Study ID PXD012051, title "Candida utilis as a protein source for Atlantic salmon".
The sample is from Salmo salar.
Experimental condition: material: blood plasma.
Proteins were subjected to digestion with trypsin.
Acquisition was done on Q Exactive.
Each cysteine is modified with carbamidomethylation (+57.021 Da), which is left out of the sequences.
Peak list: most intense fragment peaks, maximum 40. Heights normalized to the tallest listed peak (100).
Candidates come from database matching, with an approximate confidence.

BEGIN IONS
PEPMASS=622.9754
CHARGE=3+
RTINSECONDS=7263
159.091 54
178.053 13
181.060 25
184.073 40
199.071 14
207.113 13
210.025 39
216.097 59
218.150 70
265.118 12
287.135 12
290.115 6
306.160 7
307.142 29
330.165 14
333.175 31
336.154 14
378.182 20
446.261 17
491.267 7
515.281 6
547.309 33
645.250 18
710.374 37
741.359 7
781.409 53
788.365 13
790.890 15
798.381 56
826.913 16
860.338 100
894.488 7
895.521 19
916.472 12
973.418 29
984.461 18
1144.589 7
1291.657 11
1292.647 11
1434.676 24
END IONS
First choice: SQATSTFDLLAYTLDAK with a sodium ion in place of a proton (+21.982 Da) (unlocalised) (90%)
Protein match: Apolipoprotein B-100 (LOC106571178, A0A1S3M854)
Organism: Salmo salar
Neutral mass: 1865.904 Da
Explained peaks: 860.338 (b8); 218.150 (y2); 216.097 (b2); 781.409 (y7); 710.374 (y6); 547.309 (y5); 333.175 (y3); 973.418 (b9); 446.261 (y4); 790.890 (y14(2+)); 336.154 (internal-STF); 330.165 (internal-TLD); 199.071 (b2-NH3); 265.118 (internal-YT); 287.135 (b3); 1291.657 (y11); 1144.589 (y10); 894.488 (y8)